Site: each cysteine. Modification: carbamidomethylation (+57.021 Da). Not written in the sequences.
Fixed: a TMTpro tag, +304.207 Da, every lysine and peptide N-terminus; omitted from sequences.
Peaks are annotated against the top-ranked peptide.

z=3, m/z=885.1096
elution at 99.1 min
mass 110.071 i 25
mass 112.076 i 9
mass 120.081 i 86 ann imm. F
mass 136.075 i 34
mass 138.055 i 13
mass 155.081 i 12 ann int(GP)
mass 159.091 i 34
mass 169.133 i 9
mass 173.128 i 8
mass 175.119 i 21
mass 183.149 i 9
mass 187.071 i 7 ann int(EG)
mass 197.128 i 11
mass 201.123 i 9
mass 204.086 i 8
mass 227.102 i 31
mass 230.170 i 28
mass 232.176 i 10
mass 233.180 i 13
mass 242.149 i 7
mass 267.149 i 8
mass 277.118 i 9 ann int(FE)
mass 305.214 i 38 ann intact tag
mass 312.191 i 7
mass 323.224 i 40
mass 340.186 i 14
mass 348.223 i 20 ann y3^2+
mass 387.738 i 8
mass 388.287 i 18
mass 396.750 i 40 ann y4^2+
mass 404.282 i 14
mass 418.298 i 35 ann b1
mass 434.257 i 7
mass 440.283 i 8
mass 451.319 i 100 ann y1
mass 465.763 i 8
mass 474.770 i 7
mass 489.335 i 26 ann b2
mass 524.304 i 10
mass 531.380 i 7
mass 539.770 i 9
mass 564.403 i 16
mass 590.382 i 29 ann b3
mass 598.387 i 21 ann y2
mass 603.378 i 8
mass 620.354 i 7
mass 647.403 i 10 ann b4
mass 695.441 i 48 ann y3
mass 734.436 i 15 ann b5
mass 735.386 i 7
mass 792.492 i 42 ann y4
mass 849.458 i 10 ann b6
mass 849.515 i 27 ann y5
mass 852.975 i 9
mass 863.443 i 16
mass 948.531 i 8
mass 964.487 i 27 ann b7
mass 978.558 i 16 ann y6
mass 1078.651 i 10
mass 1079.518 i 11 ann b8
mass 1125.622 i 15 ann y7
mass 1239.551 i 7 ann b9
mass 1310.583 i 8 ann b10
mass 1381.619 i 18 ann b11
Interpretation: LATGSDDN[+0.9840]CAAFFEGPPFK - 0.99
Formula: C107[13C]14H179N23[15N]4O37S
Intensity explained: 56%
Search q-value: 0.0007
Source protein: WD repeat-containing protein 1 (WDR1, O75083)
Protein positions: 162-180
Order not shown by the fragments: none

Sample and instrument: The sample was sourced from Homo sapiens. The peptides result from digestion with trypsin. Recorded with HCD fragmentation (instrument: Orbitrap Exploris 480).